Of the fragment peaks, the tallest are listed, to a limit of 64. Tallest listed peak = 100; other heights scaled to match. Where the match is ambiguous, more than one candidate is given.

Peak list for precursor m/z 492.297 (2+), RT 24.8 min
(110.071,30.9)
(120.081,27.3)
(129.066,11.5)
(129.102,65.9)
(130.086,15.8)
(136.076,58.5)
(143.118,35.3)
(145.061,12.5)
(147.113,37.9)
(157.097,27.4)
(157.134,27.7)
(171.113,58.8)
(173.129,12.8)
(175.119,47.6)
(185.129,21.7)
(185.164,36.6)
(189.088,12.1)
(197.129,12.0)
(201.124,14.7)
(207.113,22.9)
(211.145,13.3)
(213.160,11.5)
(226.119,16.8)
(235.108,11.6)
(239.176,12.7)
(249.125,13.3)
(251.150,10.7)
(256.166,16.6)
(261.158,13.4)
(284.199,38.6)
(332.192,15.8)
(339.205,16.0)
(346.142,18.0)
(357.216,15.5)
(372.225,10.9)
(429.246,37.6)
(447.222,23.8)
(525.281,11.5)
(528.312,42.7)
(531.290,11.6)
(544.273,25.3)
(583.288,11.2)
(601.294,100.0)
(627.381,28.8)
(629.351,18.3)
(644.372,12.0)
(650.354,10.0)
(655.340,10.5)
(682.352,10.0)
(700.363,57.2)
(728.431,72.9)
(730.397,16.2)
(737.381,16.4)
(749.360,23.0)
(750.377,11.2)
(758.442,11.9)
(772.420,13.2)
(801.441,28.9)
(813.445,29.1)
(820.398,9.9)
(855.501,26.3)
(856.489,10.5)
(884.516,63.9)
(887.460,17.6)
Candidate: VGVTVVGPQK
Certainty: almost certain
Chemical formula: C44H78N12O13 | Monoisotopic mass: 982.5811 Da | Matched intensity: 29% | Cleavages seen: 8 of 9 | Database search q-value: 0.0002 | Protein match: Ephrin type-A receptor 3 (Epha3, P29319) | Position in protein: 954-963 | Species: Mus musculus | Neutral mass: 982.579 Da
Peak assignments: 147.113: y1, 372.225: y3, 429.246: y4, 528.312: y5, 627.381: y6, 728.431: y7, 884.516: y9, 157.097: b2, 256.166: b3, 357.216: b4, 130.086: y1-NH3, 339.205: b4-H2O, 129.102: a2

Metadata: Species of origin: Mus musculus. Sample conditions: material: primary myoblasts; genotype: floxed control (Tnf flox); time: 2 days differentiation; extract: cytoplasmic protein fraction. Protease for the digest: trypsin. Instrument used: Orbitrap Exploris 480. Fragmentation used: HCD.